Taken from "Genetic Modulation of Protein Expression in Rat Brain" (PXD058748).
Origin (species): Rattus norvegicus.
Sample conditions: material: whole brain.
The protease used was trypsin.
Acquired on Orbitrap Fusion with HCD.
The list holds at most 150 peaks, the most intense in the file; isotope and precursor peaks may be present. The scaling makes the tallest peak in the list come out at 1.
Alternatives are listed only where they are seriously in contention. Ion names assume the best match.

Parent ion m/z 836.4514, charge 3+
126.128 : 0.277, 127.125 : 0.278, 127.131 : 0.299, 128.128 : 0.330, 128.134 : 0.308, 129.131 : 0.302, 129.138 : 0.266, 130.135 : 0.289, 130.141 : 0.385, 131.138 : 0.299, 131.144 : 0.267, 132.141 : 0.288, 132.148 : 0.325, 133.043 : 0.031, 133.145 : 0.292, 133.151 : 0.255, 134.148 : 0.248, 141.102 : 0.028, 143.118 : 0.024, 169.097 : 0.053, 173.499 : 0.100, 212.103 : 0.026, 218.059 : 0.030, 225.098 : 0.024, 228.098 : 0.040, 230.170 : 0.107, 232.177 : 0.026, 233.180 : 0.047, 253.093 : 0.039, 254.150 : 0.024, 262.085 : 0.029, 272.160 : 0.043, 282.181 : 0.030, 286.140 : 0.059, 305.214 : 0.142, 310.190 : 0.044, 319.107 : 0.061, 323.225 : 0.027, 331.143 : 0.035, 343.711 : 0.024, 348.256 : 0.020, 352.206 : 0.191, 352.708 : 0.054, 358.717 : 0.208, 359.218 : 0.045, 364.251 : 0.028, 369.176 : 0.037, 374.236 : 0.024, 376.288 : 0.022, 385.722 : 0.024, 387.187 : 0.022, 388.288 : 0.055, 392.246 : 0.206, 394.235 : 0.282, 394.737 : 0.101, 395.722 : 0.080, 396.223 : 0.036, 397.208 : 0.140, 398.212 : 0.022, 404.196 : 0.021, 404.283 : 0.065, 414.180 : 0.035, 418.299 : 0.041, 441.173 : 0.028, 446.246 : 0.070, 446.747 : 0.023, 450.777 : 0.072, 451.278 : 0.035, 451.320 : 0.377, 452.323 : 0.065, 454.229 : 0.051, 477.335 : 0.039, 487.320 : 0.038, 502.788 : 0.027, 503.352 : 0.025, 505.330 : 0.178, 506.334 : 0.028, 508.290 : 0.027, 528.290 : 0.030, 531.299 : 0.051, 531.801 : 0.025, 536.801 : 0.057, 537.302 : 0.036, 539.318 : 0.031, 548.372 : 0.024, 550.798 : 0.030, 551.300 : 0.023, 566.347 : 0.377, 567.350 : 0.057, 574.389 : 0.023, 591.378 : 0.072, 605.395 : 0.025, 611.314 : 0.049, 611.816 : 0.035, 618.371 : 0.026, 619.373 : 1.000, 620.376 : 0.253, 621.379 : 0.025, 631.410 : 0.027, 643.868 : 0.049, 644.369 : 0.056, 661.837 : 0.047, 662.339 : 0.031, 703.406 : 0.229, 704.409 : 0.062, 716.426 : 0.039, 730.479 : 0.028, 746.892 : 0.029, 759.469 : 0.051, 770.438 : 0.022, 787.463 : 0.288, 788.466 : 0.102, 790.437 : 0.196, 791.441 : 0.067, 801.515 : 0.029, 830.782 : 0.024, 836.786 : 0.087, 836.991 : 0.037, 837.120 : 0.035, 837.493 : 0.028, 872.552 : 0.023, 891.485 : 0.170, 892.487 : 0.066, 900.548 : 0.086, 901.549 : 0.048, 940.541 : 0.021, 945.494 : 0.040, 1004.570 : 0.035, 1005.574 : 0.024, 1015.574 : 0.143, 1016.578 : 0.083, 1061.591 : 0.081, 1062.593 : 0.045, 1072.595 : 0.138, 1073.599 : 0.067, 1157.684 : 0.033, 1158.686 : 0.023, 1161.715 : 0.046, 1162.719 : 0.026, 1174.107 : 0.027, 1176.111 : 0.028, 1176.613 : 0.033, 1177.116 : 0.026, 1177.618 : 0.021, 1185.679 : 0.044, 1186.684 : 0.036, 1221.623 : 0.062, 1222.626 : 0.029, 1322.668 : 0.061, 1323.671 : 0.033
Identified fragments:
y1 +K[TMTpro]	451.320
y2 +D	566.347
y3 +H	703.406
y3²⁺	352.206
y4 +S	790.437
y4²⁺	395.722
y5 +T	891.485
y5²⁺	446.246
y6 +L	1004.570
y6²⁺	502.788
y7 +G	1061.591
y7²⁺	531.299
y8 +C[Carbamidomethyl]	1221.623
y8²⁺	611.314
y9 +T	1322.668
y9²⁺	661.837
y11²⁺ +GL	746.892
b1 +[TMTpro]-S	392.246
b2 +L	505.330
b3 +N	619.373
b4 +P	716.426
b5 +A	787.463
b6 +L	900.548
b7 +D	1015.574
b8 +G	1072.595
b9 +L	1185.679
b2-H2O	487.320
b5-NH3	770.438
a1	364.251
a2	477.335
a3	591.378
a5	759.469
a6	872.552
a9	1157.684
prec-NH3³⁺	830.782
internal PA-CO	141.102
internal PA	169.097
internal NP	212.103
internal C[Carbamidomethyl]G	218.059
internal SH	225.098
internal HD	253.093
internal GLT-H2O	254.150
internal TC[Carbamidomethyl]	262.085
internal GLT	272.160
internal PAL	282.181
internal LDG	286.140
internal TC[Carbamidomethyl]G	319.107
internal C[Carbamidomethyl]GL	331.143
internal DGLT	387.187
internal LNPA	396.223
internal PALD	397.208
internal TSHD	441.173
internal PALDG	454.229
Imm-C(cam)	133.043
tag ion	305.214
reporter ion	126.128
reporter ion	127.125
reporter ion	127.131
reporter ion	128.128
reporter ion	128.134
reporter ion	129.131
reporter ion	129.138
reporter ion	130.135
reporter ion	130.141
reporter ion	131.138
reporter ion	131.144
reporter ion	132.141
reporter ion	132.148
reporter ion	133.145
reporter ion	133.151
reporter ion	134.148
y3²⁺ isotope	352.708
internal PALD isotope	398.212
y5²⁺ isotope	446.747
y1 isotope	452.323
b2 isotope	506.334
y7²⁺ isotope	531.801
y2 isotope	567.350
y8²⁺ isotope	611.816
b3 isotope	620.376
b3 2nd isotope	621.379
y9²⁺ isotope	662.339
y3 isotope	704.409
b5 isotope	788.466
y4 isotope	791.441
y5 isotope	892.487
b6 isotope	901.549
y6 isotope	1005.574
b7 isotope	1016.578
y7 isotope	1062.593
b8 isotope	1073.599
a9 isotope	1158.686
b9 isotope	1186.684
y8 isotope	1222.626
y9 isotope	1323.671
Best candidate: [TMTpro]-SLNPALDGLTC[Carbamidomethyl]GLTSHDK[TMTpro] - 99%
Modifications: a TMTpro tag on the N-terminus, carbamidomethylation on C11 and a TMTpro tag on K18
Calculated mass: 2506.3347 Da
Mass error: -0.9 ppm
Intensity explained: 82%
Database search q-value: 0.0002
Species: Rattus norvegicus
Precursor neutral mass: 2506.332 Da